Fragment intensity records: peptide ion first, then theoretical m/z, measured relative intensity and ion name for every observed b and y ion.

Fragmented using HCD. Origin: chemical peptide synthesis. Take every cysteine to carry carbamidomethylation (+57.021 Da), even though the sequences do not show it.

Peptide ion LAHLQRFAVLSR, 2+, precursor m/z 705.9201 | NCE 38
	175.119: 927 y1
	185.128: 57 b2
	262.151: 104 y2
	322.187: 999 b3
	375.235: 66 y3
	435.271: 171 b4
	469.272: 292 b8++
	474.303: 73 y4
	518.806: 165 b9++
	545.330: 341 y9++
	613.859: 87 y10++
	649.378: 80 y11++
	692.409: 387 y6
	937.537: 191 b8
	1036.605: 216 b9
	1236.721: 55 b11

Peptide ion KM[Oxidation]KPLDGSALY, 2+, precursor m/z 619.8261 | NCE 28
	182.081: 286 y1
	276.138: 100 b2
	295.165: 356 y2
	365.202: 25 b6++
	366.202: 13 y3
	393.713: 8 b7++
	404.233: 104 b3
	437.229: 55 b8++
	472.747: 671 b9++
	501.285: 12 b4
	510.256: 17 y5
	529.289: 999 b10++
	614.369: 69 b5
	625.283: 8 y6
	729.396: 123 b6
	786.418: 26 b7
	835.420: 87 y8
	873.450: 49 b8
	944.487: 330 b9
	963.515: 41 y9
	1057.571: 105 b10
	1110.550: 38 y10

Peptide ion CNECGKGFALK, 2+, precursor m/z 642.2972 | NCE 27
	147.113: 999 y1
	260.197: 477 y2
	275.081: 671 b2
	331.234: 360 y3
	404.123: 613 b3
	440.739: 68 y8++
	478.302: 136 y4
	505.260: 142 y9++
	512.702: 163 b9++
	535.324: 632 y5
	562.282: 423 y10++
	564.154: 178 b4
	569.244: 131 b10++
	621.176: 86 b5
	663.419: 63 y6
	720.440: 579 y7
	749.271: 111 b6
	806.292: 116 b7
	880.471: 775 y8
	953.360: 195 b8
	1009.514: 784 y9
	1024.397: 414 b9
	1123.556: 76 y10
	1137.482: 455 b10

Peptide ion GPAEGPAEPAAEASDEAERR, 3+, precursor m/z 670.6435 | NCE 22
	155.081: 111 b2
	166.114: 27 y2++
	175.119: 16 y1
	226.119: 188 b3
	330.675: 26 y5++
	355.161: 302 b4
	412.183: 180 b5
	651.308: 164 y12++
	709.315: 26 b8
	715.829: 22 y13++
	751.348: 27 y14++
	799.874: 684 y15++
	828.385: 999 y16++
	892.906: 255 y17++
	928.424: 220 y18++

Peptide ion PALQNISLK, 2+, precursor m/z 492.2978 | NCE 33
	147.113: 488 y1
	169.097: 999 b2
	260.197: 205 y2
	282.181: 167 b3
	347.229: 302 y3
	408.253: 56 y7++
	410.240: 155 b4
	460.313: 93 y4
	524.283: 117 b5
	574.356: 255 y5
	637.367: 69 b6
	702.414: 415 y6
	724.399: 93 b7
	815.499: 933 y7
	886.536: 861 y8

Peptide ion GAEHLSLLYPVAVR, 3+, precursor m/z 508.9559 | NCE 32
	129.066: 1 b2
	175.119: 65 y1
	222.650: 1 y4++
	258.108: 1 b3
	271.176: 467 y5++
	274.187: 18 y2
	298.145: 2 b6++
	345.224: 207 y3
	352.708: 42 y6++
	354.687: 6 b7++
	395.167: 37 b4
	411.229: 4 b8++
	444.293: 203 y4
	492.761: 1 b9++
	508.251: 79 b5
	541.346: 999 y5
	595.283: 73 b6
	704.409: 102 y6
	708.367: 192 b7
	734.420: 3 y13++
	817.493: 8 y7
	821.452: 222 b8
	984.515: 32 b9

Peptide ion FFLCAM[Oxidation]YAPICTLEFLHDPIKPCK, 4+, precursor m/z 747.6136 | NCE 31
	147.113: 71 y1
	295.144: 274 b2
	307.143: 97 y2
	371.718: 28 y6++
	404.196: 999 y3
	408.228: 69 b3
	497.761: 80 y8++
	532.291: 167 y4
	533.285: 34 y13+++
	554.303: 30 y9++
	568.259: 49 b4
	586.629: 30 y14+++
	627.837: 69 y10++
	639.296: 197 b5
	645.375: 17 y5
	656.674: 266 y16+++
	680.353: 33 y17+++
	692.358: 105 y11++
	742.428: 545 y6
	748.900: 92 y12++
	786.331: 511 b6
	799.424: 172 y13++
	807.399: 22 y20+++
	857.455: 160 y7
	879.439: 398 y14++
	935.981: 87 y15++
	949.395: 215 b7
	984.508: 734 y16++
	994.514: 156 y8
	1020.432: 100 b8
	1101.558: 44 y18++
	1107.598: 65 y9
	1210.594: 17 y20++
	1228.578: 46 b20++
	1230.569: 14 b10
	1254.666: 82 y10
	1383.709: 54 y11
	1496.793: 19 y12
	1597.841: 13 y13

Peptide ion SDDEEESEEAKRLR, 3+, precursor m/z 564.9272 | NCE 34
	175.119: 136 y1
	203.066: 462 b2
	222.656: 2 y3++
	286.703: 8 y4++
	288.203: 38 y2
	318.093: 255 b3
	322.222: 91 y5++
	386.743: 105 y6++
	444.304: 14 y3
	447.136: 31 b4
	451.264: 59 y7++
	494.780: 445 y8++
	559.302: 591 y9++
	572.399: 9 y4
	576.178: 8 b5
	623.823: 821 y10++
	643.436: 28 y5
	688.344: 565 y11++
	745.858: 999 y12++
	772.479: 11 y6
	803.371: 214 y13++
	901.521: 4 y7
	988.553: 9 y8
	1117.596: 3 y9

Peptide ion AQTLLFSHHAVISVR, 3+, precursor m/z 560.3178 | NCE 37
	175.119: 430 y1
	200.103: 490 b2
	391.238: 386 y7++
	459.767: 98 y8++
	474.303: 117 y4
	503.283: 225 y9++
	573.372: 265 y5
	576.817: 256 y10++
	633.359: 427 y11++
	644.409: 976 y6
	689.901: 80 y12++
	740.425: 130 y13++
	781.468: 999 y7
	918.527: 259 y8
	1005.559: 425 y9
	1152.627: 246 y10

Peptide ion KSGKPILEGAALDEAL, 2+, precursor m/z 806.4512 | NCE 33
	132.102: 644 y1
	203.139: 759 y2
	216.134: 165 b2
	273.156: 192 b3
	332.182: 42 y3
	401.251: 999 b4
	427.261: 101 b8++
	447.209: 52 y4
	455.771: 35 b9++
	491.290: 331 b10++
	498.303: 69 b5
	526.809: 614 b11++
	583.351: 139 b12++
	611.388: 277 b6
	640.864: 696 b13++
	705.385: 232 b14++
	724.472: 304 b7
	740.904: 118 b15++
	853.514: 382 b8
	910.536: 94 b9
	981.573: 246 b10
	1052.610: 463 b11
	1165.694: 233 b12
	1211.652: 32 y12
	1280.721: 158 b13
	1409.763: 38 b14